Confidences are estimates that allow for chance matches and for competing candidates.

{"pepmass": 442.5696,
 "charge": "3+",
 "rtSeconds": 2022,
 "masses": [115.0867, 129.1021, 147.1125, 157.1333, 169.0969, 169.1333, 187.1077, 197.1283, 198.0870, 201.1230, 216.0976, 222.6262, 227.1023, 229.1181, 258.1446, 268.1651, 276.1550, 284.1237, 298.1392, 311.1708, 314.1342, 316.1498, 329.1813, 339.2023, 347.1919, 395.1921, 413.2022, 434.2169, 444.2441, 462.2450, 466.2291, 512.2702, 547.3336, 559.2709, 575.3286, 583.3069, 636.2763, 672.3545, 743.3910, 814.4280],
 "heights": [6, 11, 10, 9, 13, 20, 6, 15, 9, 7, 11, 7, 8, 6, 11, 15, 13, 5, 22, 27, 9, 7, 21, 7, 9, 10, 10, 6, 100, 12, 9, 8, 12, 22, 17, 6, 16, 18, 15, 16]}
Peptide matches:
- VSEPVAALDPAEK (confidence 99%)
Modifications: none
Formula: C58H96N14O21
Precursor mass error: -0.4 ppm
Share of listed intensity explained: 76%
Protein match: Myomesin-1 (MYOM1, P52179)
Taxon: Homo sapiens
Neutral mass: 1324.687 Da
Order not shown by the fragments: V1-S2
Explained peaks: y1 147.1125, y2 276.1550, y3 347.1919, y4 444.2441, y4^2 222.6262, y5 559.2709, y6 672.3545, y7 743.3910, y8 814.4280, b2 187.1077, b3 316.1498, b4 413.2022, b5 512.2702, b6 583.3069, y1-18 129.1021, y2-18 258.1446, y3-18 329.1813, b2-18 169.0969, b3-18 298.1392, b4-18 395.1921, int(PV-28) 169.1333, int(PV) 197.1283, int(LD-28) 201.1230, int(EP) 227.1023, int(LD) 229.1181, int(PVA) 268.1651, int(DPA) 284.1237, int(SEP) 314.1342, int(PVAA) 339.2023
Likely interfering peptide: RFSALLSDC(cam)VR, 3+, precursor 441.90. Ions: y3 434.2169, b4 462.2450, b5 575.3286, y5 636.2763

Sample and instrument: The sample was sourced from Homo sapiens. Recorded for this sample: material: right atrium biopsy; clinical group: mitral valve regurgitation; fraction: 1. Protease used: trypsin. The spectra come from Q Exactive, and fragmentation was by HCD.